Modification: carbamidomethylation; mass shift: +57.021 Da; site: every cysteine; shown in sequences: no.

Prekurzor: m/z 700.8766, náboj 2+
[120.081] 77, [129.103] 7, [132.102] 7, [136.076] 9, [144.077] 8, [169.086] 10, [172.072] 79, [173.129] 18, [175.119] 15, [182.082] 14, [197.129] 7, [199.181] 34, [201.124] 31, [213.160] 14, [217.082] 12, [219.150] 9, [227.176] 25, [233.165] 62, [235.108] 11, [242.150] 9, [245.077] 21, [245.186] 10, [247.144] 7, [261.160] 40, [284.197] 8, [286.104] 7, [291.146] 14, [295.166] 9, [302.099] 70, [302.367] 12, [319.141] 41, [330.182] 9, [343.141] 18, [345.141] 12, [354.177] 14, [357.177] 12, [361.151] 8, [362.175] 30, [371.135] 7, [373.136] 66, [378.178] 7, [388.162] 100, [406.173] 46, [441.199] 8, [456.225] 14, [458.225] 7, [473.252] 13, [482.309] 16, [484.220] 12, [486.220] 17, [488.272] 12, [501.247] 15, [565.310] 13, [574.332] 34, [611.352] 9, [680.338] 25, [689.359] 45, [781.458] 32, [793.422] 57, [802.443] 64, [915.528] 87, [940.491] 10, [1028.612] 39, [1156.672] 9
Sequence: DEGAILLDANTIR
Conf.: secure, 99%
Modified residues: none
Formula: C59H101N17O22
Calculated monoisotopic mass: 1399.7307 Da
Intensity explained: 32%
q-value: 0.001
Species: Legionella pneumophila
Observed mass: 1399.739 Da
Residues whose order the peaks leave open: D1-E2, A9-I12
Interpreted peaks:
y_8: 915.53
b_3: 302.10
b_4: 373.14
y_7: 802.44
y_6: 689.36
y_9: 1028.61
y_5: 574.33
b_2: 245.08
b_5: 486.22
y_1: 175.12
a_4: 345.14
a_2: 217.08
y_11: 1156.67
internal GAI: 242.15
a_5: 458.23

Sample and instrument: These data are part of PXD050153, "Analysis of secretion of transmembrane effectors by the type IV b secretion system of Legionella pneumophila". The sample was prepared from Legionella pneumophila. Digested with trypsin. Fragmentation: HCD; instrument: Q Exactive.